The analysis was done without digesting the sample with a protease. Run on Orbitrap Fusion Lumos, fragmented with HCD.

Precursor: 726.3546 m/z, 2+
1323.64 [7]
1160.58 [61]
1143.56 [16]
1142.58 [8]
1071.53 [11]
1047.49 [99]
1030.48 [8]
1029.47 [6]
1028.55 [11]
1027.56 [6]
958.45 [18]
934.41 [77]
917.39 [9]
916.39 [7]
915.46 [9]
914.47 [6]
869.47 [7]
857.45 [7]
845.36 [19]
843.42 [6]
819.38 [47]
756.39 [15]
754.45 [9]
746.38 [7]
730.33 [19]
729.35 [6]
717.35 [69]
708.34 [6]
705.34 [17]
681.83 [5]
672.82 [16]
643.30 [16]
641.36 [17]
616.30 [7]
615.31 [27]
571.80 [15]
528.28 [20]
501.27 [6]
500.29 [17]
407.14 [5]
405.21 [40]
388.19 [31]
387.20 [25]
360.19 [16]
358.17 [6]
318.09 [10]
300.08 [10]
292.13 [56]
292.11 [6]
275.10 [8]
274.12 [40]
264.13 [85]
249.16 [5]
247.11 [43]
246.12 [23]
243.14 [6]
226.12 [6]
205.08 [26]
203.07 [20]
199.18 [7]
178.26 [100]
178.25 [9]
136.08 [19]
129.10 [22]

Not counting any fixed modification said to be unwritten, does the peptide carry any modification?
Negative.

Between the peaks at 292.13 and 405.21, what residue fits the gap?
For a gap of 113.08, the match is leucine or isoleucine (L/I), with residue mass 113.08.

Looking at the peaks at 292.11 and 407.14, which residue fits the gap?
For a gap of 115.03, the match is aspartate (D), with residue mass 115.03.

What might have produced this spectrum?
QYIIDNKGIDSDA
Reliability: very strong, 99%

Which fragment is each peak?
y10 (1047.49) | a2 (264.13) | y9 (934.41) | prec-H2O^2+ (717.35) | b2 (292.13) | y8 (819.38) | b2-H2O (274.12) | b3 (405.21) | b3-NH3 (388.19) | b5-H2O (615.31) | y2 (205.08) | b3-H2O (387.20) | int DS (203.07) | imm Y (136.08) | b6-NH3 (730.33) | b4-H2O (500.29) | y7 (705.34) | b12-H2O^2+ (672.82) | b10-NH3 (1143.56) | b10-H2O^2+ (571.80) | b9-NH3 (1028.55) | int DSD-H2O (300.08) | int DSD (318.09) | b8-NH3 (915.46) | y9-NH3 (917.39) | b2-NH3 (275.10) | b10-H2O (1142.58) | b5-NH3 (616.30) | b7-H2O (857.45) | y12 (1323.64) | b6-H2O (729.35) | y3 (292.11) | int DNK (358.17) | int NK (243.14) | b8-H2O (914.47) | b9-H2O (1027.56) | b4-NH3 (501.27) | y4 (407.14) | b12^2+ (681.83)

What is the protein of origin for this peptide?
Cathepsin S (CTSS, P25774), residues 190 to 202.

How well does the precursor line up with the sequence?
Theoretical m/z 726.3543; mass error +0.5 ppm.

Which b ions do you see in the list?
b2, b3 and b12.

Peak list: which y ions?
y2, y3, y4, y7, y8, y9, y10 and y12.